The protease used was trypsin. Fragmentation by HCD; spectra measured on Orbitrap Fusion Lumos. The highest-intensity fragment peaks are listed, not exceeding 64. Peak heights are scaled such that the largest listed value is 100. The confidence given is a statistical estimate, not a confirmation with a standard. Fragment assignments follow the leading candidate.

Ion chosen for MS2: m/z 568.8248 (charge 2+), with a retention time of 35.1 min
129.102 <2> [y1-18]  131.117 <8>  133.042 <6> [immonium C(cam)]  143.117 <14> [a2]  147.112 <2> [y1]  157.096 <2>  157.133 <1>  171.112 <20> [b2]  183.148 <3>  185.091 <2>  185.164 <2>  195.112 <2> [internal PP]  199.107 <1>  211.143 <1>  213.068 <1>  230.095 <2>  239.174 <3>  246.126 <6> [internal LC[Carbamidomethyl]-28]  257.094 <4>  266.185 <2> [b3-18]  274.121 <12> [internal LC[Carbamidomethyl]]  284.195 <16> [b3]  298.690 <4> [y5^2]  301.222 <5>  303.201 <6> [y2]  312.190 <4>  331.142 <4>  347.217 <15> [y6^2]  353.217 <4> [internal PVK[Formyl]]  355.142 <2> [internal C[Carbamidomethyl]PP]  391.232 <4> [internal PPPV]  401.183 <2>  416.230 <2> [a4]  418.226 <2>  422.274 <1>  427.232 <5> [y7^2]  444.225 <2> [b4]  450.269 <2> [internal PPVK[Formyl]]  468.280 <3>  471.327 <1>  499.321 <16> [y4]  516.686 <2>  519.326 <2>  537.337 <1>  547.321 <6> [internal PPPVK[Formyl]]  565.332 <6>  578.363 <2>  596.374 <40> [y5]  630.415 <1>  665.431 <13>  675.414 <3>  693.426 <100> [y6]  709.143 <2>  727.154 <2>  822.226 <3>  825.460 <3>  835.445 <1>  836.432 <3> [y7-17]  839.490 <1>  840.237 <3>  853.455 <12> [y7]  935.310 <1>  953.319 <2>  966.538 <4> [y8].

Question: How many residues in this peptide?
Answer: Length: 10 residues.

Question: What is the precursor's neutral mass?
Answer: The neutral mass is 1135.635 Da, from (m/z − 1.00728) × 2.

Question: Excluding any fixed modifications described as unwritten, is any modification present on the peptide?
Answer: Yes, specifically carbamidomethylation on C4 and formylation on K9.

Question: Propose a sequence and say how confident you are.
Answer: AVLC[Carbamidomethyl]PPPVK[Formyl]K (0.90)

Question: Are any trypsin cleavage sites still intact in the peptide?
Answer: The peptide contains none.

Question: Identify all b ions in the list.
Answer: b2, b3 and b4.